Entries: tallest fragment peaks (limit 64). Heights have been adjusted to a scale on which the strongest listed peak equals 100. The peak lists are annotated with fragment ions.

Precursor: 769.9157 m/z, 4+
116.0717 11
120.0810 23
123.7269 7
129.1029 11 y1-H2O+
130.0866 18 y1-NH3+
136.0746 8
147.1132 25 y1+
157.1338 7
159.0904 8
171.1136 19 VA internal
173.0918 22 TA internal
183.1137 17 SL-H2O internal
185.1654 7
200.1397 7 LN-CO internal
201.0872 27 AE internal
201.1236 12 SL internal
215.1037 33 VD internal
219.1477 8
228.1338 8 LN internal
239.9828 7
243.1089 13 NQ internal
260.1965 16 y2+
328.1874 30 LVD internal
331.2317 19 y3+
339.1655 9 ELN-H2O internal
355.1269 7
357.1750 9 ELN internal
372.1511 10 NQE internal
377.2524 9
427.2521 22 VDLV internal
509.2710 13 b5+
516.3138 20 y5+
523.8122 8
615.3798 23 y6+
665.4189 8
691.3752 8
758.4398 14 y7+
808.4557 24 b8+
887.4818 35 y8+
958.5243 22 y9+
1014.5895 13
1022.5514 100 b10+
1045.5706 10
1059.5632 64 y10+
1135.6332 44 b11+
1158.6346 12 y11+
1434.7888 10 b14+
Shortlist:
1. VPTPNVSLVDLVAELNQEVTAEE(me)VNAALK (confidence 0.85)
PTMs: methylation on E23 | Share of listed intensity explained: 82% | Bonds covered: 15 of 28 | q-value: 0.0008 | Protein: Glyceraldehyde-3-phosphate dehydrogenase 1 (gapA, P09124) | Species: Bacillus subtilis | Measured neutral mass: 3075.634 Da | Stretches of unproven order: V1-N5, V6-L8, V9-D10, V12-E14, L15-E18, N25-A26

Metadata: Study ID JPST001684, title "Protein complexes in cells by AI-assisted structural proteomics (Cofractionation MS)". Sample organism: Bacillus subtilis subsp. subtilis str. 168. Recorded for this sample: strain: 168. Peptides were produced with trypsin as the protease. Spectra were acquired on Q Exactive.